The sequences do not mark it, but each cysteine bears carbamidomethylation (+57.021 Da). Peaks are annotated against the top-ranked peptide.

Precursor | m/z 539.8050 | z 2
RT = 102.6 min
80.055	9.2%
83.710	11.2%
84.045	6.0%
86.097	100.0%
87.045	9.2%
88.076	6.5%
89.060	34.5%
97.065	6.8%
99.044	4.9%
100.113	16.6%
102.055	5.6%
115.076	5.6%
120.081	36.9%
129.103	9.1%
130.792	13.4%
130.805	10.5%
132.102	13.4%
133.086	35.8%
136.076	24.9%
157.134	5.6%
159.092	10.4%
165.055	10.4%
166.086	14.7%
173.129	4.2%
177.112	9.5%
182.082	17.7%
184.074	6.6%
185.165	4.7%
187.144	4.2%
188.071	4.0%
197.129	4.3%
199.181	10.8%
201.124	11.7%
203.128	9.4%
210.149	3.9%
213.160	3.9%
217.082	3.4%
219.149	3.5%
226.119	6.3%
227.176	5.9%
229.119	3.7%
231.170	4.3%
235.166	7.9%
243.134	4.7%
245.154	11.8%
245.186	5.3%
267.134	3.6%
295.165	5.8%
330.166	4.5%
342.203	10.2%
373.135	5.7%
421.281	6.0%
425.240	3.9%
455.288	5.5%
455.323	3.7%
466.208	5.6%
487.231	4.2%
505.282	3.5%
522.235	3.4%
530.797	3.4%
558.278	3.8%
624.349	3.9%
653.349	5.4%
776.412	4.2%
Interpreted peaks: y1+ = 182.082, y2+ = 295.165, b2+ = 201.124, b3+ = 330.166, b5+ = 558.278, b6-H2O+ = 653.349, a2+ = 173.129, prec-H2O++ = 530.797, int. VEL = 342.203, int. VELL = 455.288, E-H2O immonium = 84.045, L/I immonium = 86.097, E immonium = 102.055, Y immonium = 136.076
Candidate peptides: {"VTEVELLLY": "moderate", "LLDLLSELY": "very low"}

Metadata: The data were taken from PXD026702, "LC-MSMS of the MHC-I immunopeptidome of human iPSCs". The material is from Homo sapiens. Sample conditions: strain: Fibro-iPSC; material: cells; treatment: interferon gamma; dose: 40 ng/mL; time: 72 hours; extract: MHC class I immunoprecipitation (W6/32). The workflow contained no protease digestion step. Instrument for these spectra: Q Exactive HF.